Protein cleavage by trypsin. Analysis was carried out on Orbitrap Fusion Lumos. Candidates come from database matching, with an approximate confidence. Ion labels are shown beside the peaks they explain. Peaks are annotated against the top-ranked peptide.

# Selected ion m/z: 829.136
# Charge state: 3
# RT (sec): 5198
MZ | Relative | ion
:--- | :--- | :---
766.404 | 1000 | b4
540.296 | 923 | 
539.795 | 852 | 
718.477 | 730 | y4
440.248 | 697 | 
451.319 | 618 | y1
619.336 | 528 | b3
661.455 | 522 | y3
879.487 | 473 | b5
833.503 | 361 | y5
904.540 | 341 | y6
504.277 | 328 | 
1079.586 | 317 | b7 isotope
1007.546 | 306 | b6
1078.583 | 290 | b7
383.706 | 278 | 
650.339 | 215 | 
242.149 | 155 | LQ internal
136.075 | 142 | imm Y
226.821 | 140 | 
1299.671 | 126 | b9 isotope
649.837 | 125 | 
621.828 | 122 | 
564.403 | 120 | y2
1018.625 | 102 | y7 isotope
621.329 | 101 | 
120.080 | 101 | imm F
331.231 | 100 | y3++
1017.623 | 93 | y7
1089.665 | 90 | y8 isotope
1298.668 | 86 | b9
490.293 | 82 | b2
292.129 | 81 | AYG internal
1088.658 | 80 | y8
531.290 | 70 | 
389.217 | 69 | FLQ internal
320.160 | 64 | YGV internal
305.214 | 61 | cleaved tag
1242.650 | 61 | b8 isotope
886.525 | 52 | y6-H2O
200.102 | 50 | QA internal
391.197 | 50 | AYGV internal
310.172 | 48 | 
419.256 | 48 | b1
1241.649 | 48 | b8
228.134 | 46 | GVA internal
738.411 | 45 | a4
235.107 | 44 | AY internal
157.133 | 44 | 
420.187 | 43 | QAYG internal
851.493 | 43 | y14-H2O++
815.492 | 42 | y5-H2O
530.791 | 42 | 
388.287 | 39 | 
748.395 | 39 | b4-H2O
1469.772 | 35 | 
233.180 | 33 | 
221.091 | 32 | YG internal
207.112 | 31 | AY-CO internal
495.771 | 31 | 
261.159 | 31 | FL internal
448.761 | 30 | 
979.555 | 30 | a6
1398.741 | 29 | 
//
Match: [+304.2071]-NAEFLQAYGVAIADGPLK[+304.2071] (99%)
Theoretical neutral mass: 2484.3874 Da
Bond coverage: 17 of 17
Measured neutral mass: 2484.386 Da